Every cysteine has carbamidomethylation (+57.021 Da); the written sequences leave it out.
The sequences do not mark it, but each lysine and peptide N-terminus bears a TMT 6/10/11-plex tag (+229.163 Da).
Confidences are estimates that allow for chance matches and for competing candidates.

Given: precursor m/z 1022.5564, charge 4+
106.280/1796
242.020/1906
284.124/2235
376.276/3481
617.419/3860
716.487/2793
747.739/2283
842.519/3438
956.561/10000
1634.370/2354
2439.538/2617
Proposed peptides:
  LVEGTINPGETCLIIEDVVTSGSSVLETVEVLQK 60%
  none of these 40%
Neutral mass: 4086.196 Da
Annotation:
284.124 → int PGE
376.276 → y1
617.419 → y3
716.487 → y4
842.519 → b6
956.561 → b7

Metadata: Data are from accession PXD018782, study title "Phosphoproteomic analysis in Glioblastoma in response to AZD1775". Origin (species): Homo sapiens. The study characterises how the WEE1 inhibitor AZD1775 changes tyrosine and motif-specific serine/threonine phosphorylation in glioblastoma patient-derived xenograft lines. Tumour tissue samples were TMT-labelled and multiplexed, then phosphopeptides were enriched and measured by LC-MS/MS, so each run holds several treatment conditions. Protease: trypsin. MS2 fragmentation method: HCD.